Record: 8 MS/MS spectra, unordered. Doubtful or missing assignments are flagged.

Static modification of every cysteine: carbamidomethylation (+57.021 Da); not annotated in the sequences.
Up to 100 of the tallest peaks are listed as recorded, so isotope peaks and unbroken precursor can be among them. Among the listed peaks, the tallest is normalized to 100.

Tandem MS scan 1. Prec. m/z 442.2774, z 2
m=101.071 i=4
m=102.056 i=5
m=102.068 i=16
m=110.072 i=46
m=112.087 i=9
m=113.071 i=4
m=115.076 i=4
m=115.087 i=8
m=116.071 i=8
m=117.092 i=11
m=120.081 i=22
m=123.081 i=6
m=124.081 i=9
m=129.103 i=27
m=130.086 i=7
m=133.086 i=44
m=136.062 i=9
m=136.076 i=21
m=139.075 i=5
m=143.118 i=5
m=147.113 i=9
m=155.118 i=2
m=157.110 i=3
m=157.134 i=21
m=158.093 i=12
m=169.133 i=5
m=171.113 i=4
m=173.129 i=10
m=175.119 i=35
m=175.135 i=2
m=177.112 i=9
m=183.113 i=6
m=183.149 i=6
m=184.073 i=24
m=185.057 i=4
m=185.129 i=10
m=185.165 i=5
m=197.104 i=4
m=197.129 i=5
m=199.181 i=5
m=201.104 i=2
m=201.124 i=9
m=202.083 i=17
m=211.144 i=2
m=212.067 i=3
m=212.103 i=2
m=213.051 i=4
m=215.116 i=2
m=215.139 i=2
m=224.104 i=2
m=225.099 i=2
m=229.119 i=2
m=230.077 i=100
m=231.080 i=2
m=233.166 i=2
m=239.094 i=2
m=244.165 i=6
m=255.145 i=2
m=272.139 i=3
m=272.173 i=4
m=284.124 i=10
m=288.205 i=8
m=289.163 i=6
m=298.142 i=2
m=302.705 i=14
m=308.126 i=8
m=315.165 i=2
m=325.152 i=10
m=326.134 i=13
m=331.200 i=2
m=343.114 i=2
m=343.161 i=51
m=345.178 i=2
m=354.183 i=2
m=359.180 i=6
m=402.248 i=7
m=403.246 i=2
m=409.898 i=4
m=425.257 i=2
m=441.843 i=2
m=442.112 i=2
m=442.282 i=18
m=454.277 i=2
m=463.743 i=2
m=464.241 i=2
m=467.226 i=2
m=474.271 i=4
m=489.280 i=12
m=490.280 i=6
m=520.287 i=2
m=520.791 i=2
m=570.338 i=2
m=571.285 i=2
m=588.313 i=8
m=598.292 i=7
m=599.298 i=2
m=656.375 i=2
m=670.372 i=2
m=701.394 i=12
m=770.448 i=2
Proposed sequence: no peptide assigned

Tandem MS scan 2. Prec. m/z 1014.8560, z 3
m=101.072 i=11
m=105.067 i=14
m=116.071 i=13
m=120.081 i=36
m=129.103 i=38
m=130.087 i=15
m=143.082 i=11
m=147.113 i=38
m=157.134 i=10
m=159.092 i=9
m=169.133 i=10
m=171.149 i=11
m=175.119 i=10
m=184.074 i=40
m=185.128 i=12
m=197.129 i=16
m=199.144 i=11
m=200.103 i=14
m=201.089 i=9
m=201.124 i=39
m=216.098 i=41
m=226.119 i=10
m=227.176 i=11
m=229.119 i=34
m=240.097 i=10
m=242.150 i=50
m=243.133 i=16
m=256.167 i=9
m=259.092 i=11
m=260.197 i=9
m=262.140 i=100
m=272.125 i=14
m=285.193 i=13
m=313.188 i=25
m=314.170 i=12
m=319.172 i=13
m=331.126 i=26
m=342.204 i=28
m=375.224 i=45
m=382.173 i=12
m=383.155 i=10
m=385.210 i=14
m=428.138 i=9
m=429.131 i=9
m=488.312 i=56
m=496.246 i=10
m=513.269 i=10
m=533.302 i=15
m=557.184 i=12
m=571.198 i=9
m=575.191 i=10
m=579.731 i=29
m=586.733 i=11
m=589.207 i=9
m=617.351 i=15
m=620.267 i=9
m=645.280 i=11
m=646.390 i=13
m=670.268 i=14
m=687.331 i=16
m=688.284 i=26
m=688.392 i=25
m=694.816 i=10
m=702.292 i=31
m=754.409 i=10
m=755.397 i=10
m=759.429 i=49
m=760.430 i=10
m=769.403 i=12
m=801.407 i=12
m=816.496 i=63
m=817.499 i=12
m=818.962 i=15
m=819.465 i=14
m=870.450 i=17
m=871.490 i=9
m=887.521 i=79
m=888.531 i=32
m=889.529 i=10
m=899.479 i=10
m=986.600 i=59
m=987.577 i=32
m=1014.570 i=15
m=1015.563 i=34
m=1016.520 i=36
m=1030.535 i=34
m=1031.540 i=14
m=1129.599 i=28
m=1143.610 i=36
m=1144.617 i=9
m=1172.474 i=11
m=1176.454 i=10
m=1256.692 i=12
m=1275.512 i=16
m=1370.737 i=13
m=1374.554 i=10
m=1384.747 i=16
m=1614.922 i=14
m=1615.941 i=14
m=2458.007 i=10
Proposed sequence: no reliable match

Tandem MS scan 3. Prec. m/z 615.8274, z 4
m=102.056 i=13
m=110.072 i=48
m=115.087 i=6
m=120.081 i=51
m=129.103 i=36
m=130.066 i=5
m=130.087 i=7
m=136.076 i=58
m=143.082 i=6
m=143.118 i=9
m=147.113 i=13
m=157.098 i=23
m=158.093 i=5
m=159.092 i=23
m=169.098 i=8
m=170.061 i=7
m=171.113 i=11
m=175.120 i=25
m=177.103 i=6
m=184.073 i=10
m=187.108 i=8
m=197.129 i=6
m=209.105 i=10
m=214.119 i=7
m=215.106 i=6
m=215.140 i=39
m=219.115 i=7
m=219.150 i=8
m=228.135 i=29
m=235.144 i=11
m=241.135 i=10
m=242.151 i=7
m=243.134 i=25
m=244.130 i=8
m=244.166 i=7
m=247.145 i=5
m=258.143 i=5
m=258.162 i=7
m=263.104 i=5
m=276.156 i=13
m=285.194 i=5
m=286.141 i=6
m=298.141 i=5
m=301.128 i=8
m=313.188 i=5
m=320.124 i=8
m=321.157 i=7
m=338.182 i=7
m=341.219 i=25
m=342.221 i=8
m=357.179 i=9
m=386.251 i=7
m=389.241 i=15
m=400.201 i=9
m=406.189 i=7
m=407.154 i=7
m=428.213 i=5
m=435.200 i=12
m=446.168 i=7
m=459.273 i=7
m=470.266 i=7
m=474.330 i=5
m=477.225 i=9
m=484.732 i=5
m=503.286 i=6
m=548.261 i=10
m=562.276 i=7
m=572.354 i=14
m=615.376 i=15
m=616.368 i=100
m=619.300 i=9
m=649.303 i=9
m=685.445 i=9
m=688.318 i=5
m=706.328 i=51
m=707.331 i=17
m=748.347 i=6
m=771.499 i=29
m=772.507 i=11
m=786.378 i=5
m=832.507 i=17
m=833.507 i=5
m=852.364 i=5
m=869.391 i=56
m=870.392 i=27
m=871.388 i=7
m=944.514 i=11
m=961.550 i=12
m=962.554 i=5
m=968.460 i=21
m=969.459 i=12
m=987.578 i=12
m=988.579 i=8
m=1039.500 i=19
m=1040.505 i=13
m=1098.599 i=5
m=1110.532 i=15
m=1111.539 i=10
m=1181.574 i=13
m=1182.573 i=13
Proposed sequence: no reliable match

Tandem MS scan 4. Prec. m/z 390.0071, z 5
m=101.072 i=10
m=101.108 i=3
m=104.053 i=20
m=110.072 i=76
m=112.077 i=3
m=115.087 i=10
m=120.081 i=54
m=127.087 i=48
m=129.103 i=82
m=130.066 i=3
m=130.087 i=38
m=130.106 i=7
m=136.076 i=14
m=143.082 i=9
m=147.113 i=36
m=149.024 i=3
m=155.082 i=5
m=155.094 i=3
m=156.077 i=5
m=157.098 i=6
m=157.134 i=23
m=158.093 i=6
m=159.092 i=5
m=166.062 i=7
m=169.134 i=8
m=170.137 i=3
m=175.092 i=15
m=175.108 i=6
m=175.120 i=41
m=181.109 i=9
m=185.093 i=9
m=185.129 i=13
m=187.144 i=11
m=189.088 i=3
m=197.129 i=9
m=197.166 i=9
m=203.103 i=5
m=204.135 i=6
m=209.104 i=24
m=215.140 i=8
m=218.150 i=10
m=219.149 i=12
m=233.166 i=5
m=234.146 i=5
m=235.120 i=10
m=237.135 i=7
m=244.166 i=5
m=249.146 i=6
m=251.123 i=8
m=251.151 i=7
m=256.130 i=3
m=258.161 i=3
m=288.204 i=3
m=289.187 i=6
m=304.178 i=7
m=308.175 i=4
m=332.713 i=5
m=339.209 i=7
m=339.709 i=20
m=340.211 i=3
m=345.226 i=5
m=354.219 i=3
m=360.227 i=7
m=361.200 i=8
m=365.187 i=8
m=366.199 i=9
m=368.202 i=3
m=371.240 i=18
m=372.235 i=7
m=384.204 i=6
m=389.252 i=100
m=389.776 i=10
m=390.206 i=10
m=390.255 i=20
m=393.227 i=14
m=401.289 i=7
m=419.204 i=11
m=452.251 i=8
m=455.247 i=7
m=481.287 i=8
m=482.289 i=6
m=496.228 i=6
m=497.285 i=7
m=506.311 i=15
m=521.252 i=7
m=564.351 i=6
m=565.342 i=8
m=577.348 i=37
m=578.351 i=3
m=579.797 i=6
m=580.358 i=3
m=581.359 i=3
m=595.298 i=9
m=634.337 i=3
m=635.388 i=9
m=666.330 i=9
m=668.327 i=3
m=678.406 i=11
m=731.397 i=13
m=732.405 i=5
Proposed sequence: no reliable match

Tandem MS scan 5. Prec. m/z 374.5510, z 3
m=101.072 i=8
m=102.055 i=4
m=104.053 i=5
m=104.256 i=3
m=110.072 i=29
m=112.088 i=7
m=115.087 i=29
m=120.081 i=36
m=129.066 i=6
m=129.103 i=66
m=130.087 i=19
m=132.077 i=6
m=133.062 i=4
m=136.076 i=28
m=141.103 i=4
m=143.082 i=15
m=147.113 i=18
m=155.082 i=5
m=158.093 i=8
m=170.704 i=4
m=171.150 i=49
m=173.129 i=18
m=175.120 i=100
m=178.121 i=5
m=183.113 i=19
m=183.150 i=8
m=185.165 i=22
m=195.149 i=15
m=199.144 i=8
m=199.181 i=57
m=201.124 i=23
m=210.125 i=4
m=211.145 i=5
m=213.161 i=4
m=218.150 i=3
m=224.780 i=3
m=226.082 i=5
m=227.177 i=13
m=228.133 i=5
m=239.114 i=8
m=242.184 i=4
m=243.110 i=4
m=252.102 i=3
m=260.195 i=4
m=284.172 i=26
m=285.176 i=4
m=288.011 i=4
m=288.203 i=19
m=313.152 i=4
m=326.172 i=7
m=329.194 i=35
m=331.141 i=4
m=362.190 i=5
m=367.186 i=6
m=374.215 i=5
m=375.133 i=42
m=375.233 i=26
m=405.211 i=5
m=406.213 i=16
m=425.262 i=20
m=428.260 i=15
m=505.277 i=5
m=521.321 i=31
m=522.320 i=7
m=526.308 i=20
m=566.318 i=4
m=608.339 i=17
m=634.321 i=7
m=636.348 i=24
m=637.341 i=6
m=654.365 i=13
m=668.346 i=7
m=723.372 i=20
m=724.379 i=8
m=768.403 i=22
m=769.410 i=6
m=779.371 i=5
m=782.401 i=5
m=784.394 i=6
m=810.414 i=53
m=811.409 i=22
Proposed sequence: VVISSDAFKR
Probability: 85%
Matched intensity: 29%
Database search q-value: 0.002
Species: Neurospora crassa
Peak assignments: R-NH3 immonium at 112.09; F immonium at 120.08; y1-NH3 at 158.09; a2 at 171.15; y1 at 175.12; b2 at 199.14; y6++ at 362.19; y4 at 521.32; y4 isotope at 522.32; y5 at 636.35; y6 at 723.37; y6 isotope at 724.38; y7 at 810.41

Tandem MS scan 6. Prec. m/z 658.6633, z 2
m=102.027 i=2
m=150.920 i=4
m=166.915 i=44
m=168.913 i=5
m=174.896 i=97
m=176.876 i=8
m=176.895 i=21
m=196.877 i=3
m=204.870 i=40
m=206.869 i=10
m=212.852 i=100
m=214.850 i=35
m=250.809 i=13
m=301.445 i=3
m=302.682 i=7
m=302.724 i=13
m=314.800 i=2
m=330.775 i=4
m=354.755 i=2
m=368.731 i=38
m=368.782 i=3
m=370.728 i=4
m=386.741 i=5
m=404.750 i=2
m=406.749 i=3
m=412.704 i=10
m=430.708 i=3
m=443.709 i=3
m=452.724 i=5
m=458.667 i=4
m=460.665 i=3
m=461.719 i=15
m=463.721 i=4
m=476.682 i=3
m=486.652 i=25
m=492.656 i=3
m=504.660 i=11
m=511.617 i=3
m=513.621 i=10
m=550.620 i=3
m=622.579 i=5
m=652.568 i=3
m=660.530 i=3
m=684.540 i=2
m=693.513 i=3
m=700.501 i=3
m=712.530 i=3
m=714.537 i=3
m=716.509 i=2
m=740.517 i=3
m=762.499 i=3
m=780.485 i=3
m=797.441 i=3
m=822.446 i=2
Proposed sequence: not identified

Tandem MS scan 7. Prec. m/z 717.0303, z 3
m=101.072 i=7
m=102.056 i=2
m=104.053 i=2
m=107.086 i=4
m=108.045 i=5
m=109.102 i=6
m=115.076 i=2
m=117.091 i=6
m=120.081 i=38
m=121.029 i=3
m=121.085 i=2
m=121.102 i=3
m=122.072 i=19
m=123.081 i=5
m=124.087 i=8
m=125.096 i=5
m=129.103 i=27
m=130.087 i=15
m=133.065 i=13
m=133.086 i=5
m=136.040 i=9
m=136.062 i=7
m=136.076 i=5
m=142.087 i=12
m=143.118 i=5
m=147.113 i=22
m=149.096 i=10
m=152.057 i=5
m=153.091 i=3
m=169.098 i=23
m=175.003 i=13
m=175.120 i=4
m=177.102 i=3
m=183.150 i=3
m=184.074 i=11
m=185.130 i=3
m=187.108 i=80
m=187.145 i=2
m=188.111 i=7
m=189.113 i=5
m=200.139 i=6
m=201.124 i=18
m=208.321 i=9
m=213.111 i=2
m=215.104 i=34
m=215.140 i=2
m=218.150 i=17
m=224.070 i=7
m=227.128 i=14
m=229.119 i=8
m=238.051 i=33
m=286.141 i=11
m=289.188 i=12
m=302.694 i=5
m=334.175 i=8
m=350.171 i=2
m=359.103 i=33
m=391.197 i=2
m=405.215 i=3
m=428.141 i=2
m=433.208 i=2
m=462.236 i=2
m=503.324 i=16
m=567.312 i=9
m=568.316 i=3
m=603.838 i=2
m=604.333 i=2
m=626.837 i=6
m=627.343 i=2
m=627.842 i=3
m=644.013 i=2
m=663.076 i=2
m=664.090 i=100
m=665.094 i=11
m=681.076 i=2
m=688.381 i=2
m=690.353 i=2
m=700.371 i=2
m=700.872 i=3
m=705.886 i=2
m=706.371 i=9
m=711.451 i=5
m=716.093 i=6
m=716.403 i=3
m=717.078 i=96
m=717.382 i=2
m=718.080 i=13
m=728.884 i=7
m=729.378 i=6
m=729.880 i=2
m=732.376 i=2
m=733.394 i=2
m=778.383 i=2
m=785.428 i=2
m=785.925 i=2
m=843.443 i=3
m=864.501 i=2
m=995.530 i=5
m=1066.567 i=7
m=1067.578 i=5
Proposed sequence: none found

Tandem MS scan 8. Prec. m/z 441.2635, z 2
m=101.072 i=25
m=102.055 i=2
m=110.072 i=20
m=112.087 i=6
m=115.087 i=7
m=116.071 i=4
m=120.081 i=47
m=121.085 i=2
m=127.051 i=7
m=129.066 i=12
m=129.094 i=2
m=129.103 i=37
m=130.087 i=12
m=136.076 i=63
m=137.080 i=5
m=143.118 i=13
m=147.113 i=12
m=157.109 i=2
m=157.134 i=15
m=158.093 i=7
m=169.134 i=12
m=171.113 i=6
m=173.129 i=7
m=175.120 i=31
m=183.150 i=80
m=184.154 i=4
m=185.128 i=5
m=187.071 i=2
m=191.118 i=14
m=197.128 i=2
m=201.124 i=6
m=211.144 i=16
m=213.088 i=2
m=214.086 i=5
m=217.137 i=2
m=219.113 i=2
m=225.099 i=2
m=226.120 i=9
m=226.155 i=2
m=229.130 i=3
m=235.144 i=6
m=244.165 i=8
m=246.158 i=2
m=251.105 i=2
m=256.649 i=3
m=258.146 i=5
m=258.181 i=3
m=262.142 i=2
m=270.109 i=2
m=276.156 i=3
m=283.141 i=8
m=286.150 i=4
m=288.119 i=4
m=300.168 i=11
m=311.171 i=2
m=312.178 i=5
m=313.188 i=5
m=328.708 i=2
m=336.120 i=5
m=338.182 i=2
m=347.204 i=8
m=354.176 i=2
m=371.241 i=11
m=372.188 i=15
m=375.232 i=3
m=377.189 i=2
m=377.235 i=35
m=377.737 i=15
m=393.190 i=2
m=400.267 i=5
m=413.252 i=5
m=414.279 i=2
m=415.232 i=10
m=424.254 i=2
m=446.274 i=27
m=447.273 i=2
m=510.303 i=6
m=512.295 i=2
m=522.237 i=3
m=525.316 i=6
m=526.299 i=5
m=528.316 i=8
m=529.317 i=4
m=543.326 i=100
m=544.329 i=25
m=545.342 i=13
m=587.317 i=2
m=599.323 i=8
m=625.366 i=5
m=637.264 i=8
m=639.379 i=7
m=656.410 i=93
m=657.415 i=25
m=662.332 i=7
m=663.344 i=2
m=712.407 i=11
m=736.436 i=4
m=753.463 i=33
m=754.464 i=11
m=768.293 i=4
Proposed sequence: QPLKNPGK
Probability: 65%
Peak assignments: a1 at 101.07; y1-H2O at 129.10; y1-NH3 at 130.09; y1 at 147.11; b2 at 226.12; y6++ at 328.71; y7++ at 377.24; y7++ isotope at 377.74; y4 at 415.23; y5-NH3 at 526.30; y5 at 543.33; y5 isotope at 544.33; y6-NH3 at 639.38; y6 at 656.41; y6 isotope at 657.42; y7-NH3 at 736.44; y7 at 753.46; y7 isotope at 754.46

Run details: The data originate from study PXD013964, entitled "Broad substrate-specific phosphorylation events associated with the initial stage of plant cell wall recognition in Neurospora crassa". The sample was sourced from Neurospora crassa. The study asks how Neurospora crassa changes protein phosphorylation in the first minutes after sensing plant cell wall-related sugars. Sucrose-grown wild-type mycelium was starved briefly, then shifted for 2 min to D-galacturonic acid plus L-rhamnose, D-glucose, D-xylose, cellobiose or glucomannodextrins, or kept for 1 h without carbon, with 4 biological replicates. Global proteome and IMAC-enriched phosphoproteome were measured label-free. Mycelia lysed, reduced, alkylated, trypsin digested, C18 desalted; 200 µg peptides enriched for phosphopeptides by Fe3+-NTA IMAC; label-free LC-MS/MS on Q Exactive (HF) for global and phospho-proteome. enzyme=trypsin.